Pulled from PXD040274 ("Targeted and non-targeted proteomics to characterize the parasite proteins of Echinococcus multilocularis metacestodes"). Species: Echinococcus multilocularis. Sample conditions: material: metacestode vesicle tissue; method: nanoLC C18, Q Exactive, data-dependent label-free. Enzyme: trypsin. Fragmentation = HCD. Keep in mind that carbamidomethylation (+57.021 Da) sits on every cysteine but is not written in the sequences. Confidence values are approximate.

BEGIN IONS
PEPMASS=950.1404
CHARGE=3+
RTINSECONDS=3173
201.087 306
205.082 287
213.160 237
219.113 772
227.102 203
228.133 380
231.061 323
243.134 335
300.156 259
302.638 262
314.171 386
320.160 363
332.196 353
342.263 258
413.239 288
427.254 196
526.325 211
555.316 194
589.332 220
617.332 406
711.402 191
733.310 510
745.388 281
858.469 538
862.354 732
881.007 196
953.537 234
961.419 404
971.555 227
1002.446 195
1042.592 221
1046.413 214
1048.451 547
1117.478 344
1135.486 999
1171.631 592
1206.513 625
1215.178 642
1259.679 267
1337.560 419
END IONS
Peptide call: AFLEGVQILAEIVQMASSVERQEDDA (very high)
Chemical formula: C122H198N32O44S
Calculated mass: 2847.3960 Da
Mass error: +1.2 ppm
Intensity explained: 78%
Bonds covered: 16 of 25
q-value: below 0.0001
From protein: N-acyl-aliphatic-L-amino acid amidohydrolase (A0A068YAC3)
Position in protein: 414-439
Taxon: Echinococcus multilocularis
Observed mass: 2847.399 Da
Order not fixed by the main ion series: A1-F2, E4-V6, I12-Q14, R21-D24, D25-A26
Annotation: {"int AE": 201.087, "y2": 205.082, "int IV": 213.160, "b2": 219.113, "int VQ": 228.133, "int DD": 231.061, "int LE": 243.134, "int LEG": 300.156, "int LAE": 314.171, "b3": 332.196, "int AEIV": 413.239, "int ILAE": 427.254, "a6": 589.332, "b6": 617.332, "y6": 733.310, "b7": 745.388, "b8": 858.469, "y7": 862.354, "b9-H2O": 953.537, "y8": 961.419, "b9": 971.555, "b10": 1042.592, "y9": 1048.451, "y10-H2O": 1117.478, "y10": 1135.486, "b11": 1171.631, "y11": 1206.513, "y12": 1337.560}